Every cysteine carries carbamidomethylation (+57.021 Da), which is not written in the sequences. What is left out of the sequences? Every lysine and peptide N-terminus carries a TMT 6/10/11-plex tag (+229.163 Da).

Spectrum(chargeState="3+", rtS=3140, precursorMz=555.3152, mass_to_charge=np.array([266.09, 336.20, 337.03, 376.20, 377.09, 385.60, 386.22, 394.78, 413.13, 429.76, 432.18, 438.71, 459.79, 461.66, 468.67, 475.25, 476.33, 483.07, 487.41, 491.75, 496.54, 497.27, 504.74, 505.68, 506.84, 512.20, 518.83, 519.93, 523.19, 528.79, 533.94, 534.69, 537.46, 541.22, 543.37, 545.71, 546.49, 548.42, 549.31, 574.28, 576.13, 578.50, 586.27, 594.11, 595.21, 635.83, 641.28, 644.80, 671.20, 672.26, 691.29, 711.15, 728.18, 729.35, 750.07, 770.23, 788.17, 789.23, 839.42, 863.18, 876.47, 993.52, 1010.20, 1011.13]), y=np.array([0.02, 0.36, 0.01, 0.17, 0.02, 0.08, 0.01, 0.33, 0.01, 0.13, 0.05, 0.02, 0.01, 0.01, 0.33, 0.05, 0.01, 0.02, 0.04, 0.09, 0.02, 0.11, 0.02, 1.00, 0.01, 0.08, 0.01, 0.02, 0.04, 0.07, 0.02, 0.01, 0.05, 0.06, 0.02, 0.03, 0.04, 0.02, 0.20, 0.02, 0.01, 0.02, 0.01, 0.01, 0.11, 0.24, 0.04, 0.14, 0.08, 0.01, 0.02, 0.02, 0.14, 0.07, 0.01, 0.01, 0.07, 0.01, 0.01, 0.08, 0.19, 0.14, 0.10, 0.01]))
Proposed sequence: ETPATFPDTVK
Certainty: near certain, 99%
PTMs: only the fixed ones; Theoretical neutral mass: 1662.9234 Da; Precursor error: +0.2 ppm; Bonds covered: 5 of 10; Precursor neutral mass: 1662.924 Da
Peak assignments: 376.20 is y1 | 475.25 is y2 | 691.29 is y4 | 394.78 is y5++ | 468.67 is y6++ | 729.35 is b5 | 876.47 is b6 | 438.71 is b6++ | 487.41 is b7++ | 595.21 is b9++ | 385.60 is y5-H2O++ | 429.76 is b6-H2O++ | 635.83 is b10-H2O++ | 432.18 is a2 | 549.31 is precursor-H2O+++ | 377.09 is y1 M+1 | 476.33 is y2 M+1

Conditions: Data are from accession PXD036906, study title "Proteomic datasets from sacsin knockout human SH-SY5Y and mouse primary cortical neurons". Sample species: Mus musculus. Digestion was done with trypsin. Fragmentation was done with CID. Fragments were measured at unit resolution, so match them within 0.5 m/z.